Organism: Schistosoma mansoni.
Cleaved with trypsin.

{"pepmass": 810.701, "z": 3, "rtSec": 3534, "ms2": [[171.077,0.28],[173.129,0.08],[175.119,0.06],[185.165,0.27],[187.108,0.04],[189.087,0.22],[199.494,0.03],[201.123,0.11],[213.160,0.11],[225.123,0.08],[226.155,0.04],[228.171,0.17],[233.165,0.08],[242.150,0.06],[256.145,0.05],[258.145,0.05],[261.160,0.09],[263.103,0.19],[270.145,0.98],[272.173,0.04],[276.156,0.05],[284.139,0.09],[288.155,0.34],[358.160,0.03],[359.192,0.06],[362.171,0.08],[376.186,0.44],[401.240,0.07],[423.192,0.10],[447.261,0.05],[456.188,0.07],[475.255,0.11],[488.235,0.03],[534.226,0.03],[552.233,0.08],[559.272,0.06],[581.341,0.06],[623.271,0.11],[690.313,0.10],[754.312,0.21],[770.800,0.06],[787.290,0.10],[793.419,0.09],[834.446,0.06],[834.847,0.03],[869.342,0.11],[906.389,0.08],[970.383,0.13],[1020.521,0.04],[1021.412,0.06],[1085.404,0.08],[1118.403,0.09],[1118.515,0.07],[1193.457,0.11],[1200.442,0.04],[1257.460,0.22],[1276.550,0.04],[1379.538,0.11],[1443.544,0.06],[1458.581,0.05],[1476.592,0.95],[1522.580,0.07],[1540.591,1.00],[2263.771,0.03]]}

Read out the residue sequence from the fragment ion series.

The precursor appears at m/z 810.701 with charge 3+; its neutral mass is 2429.081 Da.

y-ion series, C-terminus onward, starting at 19.018 (water plus a proton):
y2 276.156: +257.138 = a gap, perhaps E + K, or R + T
y3 423.192: +147.036 = M(+15.99)
y4 552.233: +129.041 = E
y5 623.271: +71.038 = A
y6 754.312: +131.041 = M
y7 869.342: +115.030 = D
y8 970.383: +101.041 = T
y9 1085.404: +115.021 = D
y10 1200.442: +115.038 = D
y11 1257.460: +57.018 = G
y12 1443.544: +186.084 = W
y13 1540.591: +97.047 = P
The gap from the last y ion to the whole peptide (MH+) is 889.50, which corresponds to a gap, not read here

b ions in order from the N-terminus, measured from a proton (1.007):
b2 189.087: +188.080 = a gap, perhaps G + M, or S + T
b3 288.155: +99.068 = V
b4 401.240: +113.085 = L/I

Given the precursor mass, the b ion at 401.240 and the y ion at 1540.591 break bonds that are 489.26 apart: a gap, not read here

Reading, N- to C-terminus: [gap 188.080]VL[gap 489.26]PWGDDTDMAEM[Oxidation][gap 257.138] (unresolved stretches are given as masses). L = Leu or Ile.

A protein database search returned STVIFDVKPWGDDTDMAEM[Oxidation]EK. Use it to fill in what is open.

Gap 188.080 -> ST (188.080)
Gap 489.26 -> FDVK (489.259)
Gap 257.138 -> EK (257.138)
Its calculated mass is 2429.077 Da, and the precursor gives 2429.081.

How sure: 99%
Fragment assignments:
| m/z | ion |
|---|---|
| 171.077 | b2-H2O |
| 173.129 | internal TV-CO |
| 185.165 | internal VI-CO |
| 189.087 | b2 |
| 201.123 | internal TV |
| 213.160 | internal VI |
| 226.155 | internal KP |
| 228.171 | internal VK |
| 233.165 | internal IF-CO |
| 256.145 | internal PW-CO |
| 258.145 | y2-H2O |
| 261.160 | internal IF |
| 263.103 | internal FD |
| 270.145 | b3-H2O |
| 276.156 | y2 |
| 284.139 | internal PW |
| 288.155 | b3 |
| 359.192 | y3-CH4SO |
| 362.171 | internal FDV |
| 376.186 | internal IFD |
| 401.240 | b4 |
| 423.192 | y3 |
| 456.188 | internal PWGD |
| 475.255 | internal VIFD |
| 488.235 | y4-CH4SO |
| 534.226 | y4-H2O |
| 552.233 | y4 |
| 559.272 | y5-CH4SO |
| 623.271 | y5 |
| 690.313 | y6-CH4SO |
| 754.312 | y6 |
| 770.800 | y13 2+ |
| 834.847 | y14 2+ |
| 869.342 | y7 |
| 906.389 | y8-CH4SO |
| 970.383 | y8 |
| 1021.412 | y9-CH4SO |
| 1085.404 | y9 |
| 1193.457 | y11-CH4SO |
| 1200.442 | y10 |
| 1257.460 | y11 |
| 1379.538 | y12-CH4SO |
| 1443.544 | y12 |
| 1476.592 | y13-CH4SO |
| 1522.580 | y13-H2O |
| 1540.591 | y13 |